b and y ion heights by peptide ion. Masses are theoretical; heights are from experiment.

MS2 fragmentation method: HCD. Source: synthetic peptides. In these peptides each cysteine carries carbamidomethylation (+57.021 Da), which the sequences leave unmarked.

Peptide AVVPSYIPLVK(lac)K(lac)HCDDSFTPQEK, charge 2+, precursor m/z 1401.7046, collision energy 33
<pre>
[171.113,31] b2
[270.181,23] b3
[276.155,10] y2
[501.267,100] y4
[602.314,25] y5
[617.329,11] b6
[730.413,10] b7
[836.415,16] y7
</pre>

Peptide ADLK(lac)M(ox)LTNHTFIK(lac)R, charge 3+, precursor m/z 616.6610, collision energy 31
<pre>
[175.119,70] y1
[187.071,67] b2
[300.155,27] b3
[368.721,6] y5++
[375.235,42] y2
[431.223,5] b7++
[437.251,20] y6++
[488.244,15] b8++
[488.319,32] y3
[494.272,8] y7++
[500.271,14] b4
[544.796,17] y8++
[601.338,55] y9++
[635.388,43] y4
[647.307,16] b5
[674.856,100] y10++
[736.435,51] y5
[774.914,84] y11++
[831.456,32] y12++
[873.494,20] y6
[888.969,15] y13++
[975.482,2] b8
[987.537,24] y7
[1088.585,6] y8
[1112.541,1] b9
[1201.669,21] y9
[1348.704,7] y10
</pre>

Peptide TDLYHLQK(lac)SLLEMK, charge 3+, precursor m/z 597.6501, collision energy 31
<pre>
[147.113,84] y1
[217.082,100] b2
[278.153,70] y2
[315.648,3] b5++
[330.166,6] b3
[360.702,4] y6++
[407.196,37] y3
[460.760,2] y7++
[493.229,2] b4
[520.280,26] y4
[536.277,21] b8++
[579.793,24] b9++
[630.288,3] b5
[633.364,16] y5
[649.860,72] y10++
[720.396,34] y6
[731.392,52] y11++
[743.372,22] b6
[757.398,1] b12++
[787.934,44] y12++
[845.448,16] y13++
[871.431,20] b7
[920.512,31] y7
[1048.571,19] y8
[1071.547,1] b8
[1158.579,5] b9
[1161.655,33] y9
[1298.714,2] y10
[1461.777,1] y11
</pre>

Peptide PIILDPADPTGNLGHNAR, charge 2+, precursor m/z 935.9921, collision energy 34
<pre>
[175.119,14] y1
[211.144,61] b2
[246.156,2] y2
[324.228,31] b3
[360.199,3] y3
[437.312,6] b4
[497.258,2] y4
[518.768,6] y10++
[552.339,18] b5
[554.279,6] y5
[576.281,1] y11++
[660.326,9] y13++
[667.363,4] y6
[781.406,1] y7
[830.924,2] y16++
[835.456,3] b8
[838.428,4] y8
[939.476,3] y9
[1036.528,100] y10
[1151.555,7] y11
[1222.592,5] y12
[1319.645,68] y13
[1434.672,14] y14
[1547.756,8] y15
[1660.840,5] y16
</pre>

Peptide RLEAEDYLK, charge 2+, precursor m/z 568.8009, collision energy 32
<pre>
[147.113,100] y1
[260.197,22] y2
[270.192,1] b2
[300.161,2] b5++
[357.674,1] b6++
[369.687,2] y6++
[399.235,13] b3
[423.260,20] y3
[470.272,11] b4
[495.748,4] b8++
[538.287,8] y4
[599.315,12] b5
[667.330,2] y5
[714.342,97] b6
[738.367,22] y6
[877.405,59] b7
[980.494,3] y8
[990.489,33] b8
</pre>

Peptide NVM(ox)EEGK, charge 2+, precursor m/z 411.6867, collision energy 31
<pre>
[147.113,22] y1
[204.134,26] y2
[214.119,21] b2
[305.131,7] y5++
[333.177,19] y3
[354.665,19] y6++
[462.219,25] y4
[490.197,2] b4
[609.255,100] y5
[619.239,9] b5
[708.323,14] y6
</pre>

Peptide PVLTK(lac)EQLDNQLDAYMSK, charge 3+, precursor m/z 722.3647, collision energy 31
<pre>
[147.113,29] y1
[197.128,83] b2
[234.145,51] y2
[306.192,23] b5++
[310.213,45] b3
[365.185,49] y3
[370.713,39] b6++
[411.260,19] b4
[414.202,2] y7++
[434.742,13] b7++
[491.284,12] b8++
[528.249,45] y4
[535.253,1] y9++
[548.798,2] b9++
[599.286,54] y5
[605.819,1] b10++
[611.376,22] b5
[669.849,14] b11++
[714.313,100] y6
[726.391,3] b12++
[740.419,48] b6
[777.859,1] y13++
[819.423,5] b14++
[827.397,95] y7
[868.477,65] b7
[877.917,6] y14++
[928.441,2] y15++
[955.455,20] y8
[966.475,4] b16++
[981.562,16] b8
[1069.498,26] y9
[1096.589,16] b9
[1184.525,39] y10
[1210.631,1] b10
[1297.609,12] y11
[1338.690,10] b11
[1425.668,3] y12
</pre>

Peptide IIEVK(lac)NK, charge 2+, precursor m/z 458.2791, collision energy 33
<pre>
[147.113,14] y1
[227.175,29] b2
[261.156,48] y2
[356.218,4] b3
[461.272,56] y3
[560.340,38] y4
[689.383,100] y5
[802.467,36] y6
</pre>

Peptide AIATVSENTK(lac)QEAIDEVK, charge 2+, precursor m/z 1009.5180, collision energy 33
<pre>
[147.113,28] y1
[185.128,100] b2
[246.181,38] y2
[256.166,40] b3
[357.213,53] b4
[375.224,13] y3
[490.251,63] y4
[603.335,33] y5
[674.372,39] y6
[803.415,39] y7
[931.473,32] y8
[1131.589,28] y9
[1232.637,28] y10
[1346.680,38] y11
[1475.722,20] y12
[1562.754,62] y13
[1661.823,19] y14
[1833.908,7] y16
</pre>

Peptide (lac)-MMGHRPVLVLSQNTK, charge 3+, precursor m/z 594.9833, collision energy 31
<pre>
[147.113,51] y1
[248.160,29] y2
[343.149,4] b5++
[345.693,8] y6++
[362.203,28] y3
[395.227,4] y7++
[451.769,4] y8++
[490.262,23] y4
[547.286,18] b9++
[549.830,8] y10++
[577.294,100] y5
[627.880,42] y11++
[647.344,1] b11++
[690.378,93] y6
[696.410,20] y12++
[724.920,56] y13++
[789.446,78] y7
[790.440,37] y14++
[902.531,22] y8
[1001.599,4] y9
[1098.652,20] y10
</pre>

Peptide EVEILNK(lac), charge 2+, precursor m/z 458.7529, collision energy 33
<pre>
[229.118,42] b2
[333.177,50] y2
[344.697,2] y5++
[358.161,12] b3
[471.245,2] b4
[688.388,100] y5
</pre>